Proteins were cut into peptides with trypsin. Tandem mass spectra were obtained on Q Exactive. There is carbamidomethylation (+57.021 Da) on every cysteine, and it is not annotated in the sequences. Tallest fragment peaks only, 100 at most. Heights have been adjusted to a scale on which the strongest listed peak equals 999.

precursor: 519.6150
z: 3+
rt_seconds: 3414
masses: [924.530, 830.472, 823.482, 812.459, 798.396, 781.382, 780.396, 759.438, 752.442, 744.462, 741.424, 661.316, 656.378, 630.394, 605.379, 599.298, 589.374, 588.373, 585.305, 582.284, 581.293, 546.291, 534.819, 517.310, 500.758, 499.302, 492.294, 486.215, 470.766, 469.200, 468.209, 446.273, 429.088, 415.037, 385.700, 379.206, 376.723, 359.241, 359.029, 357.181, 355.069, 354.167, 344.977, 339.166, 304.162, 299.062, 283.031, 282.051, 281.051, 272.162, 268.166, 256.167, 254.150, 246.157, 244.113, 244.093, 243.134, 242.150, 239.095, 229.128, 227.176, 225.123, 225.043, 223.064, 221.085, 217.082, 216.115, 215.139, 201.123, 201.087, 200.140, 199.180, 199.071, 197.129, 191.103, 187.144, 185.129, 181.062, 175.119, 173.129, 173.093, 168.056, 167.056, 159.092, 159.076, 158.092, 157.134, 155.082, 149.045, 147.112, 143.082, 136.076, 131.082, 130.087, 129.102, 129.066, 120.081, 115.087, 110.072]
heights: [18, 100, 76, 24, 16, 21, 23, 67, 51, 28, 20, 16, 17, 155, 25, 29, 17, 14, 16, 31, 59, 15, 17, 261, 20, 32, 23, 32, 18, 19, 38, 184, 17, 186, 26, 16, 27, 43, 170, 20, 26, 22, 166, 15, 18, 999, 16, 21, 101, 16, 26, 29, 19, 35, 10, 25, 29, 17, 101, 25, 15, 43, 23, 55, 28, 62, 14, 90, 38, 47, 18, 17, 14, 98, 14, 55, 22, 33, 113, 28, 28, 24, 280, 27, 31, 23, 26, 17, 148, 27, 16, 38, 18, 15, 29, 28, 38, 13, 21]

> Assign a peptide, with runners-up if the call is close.
ELENLQAELASLAR
Reliability: firm

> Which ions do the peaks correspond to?
* 175.12 = y1
* 246.16 = y2
* 359.24 = y3
* 446.27 = y4
* 517.31 = y5
* 630.39 = y6
* 759.44 = y7
* 830.47 = y8
* 243.13 = b2
* 486.22 = b4
* 798.40 = b7
* 158.09 = y1-NH3
* 229.13 = y2-NH3
* 499.30 = y5-H2O
* 741.42 = y7-H2O
* 812.46 = y8-H2O
* 470.77 = y9-H2O^2
* 225.12 = b2-H2O
* 354.17 = b3-H2O
* 468.21 = b4-H2O
* 581.29 = b5-H2O
* 582.28 = b5-NH3
* 780.40 = b7-H2O
* 215.14 = a2
* 254.15 = internal-LAS-H2O
* 272.16 = internal-LAS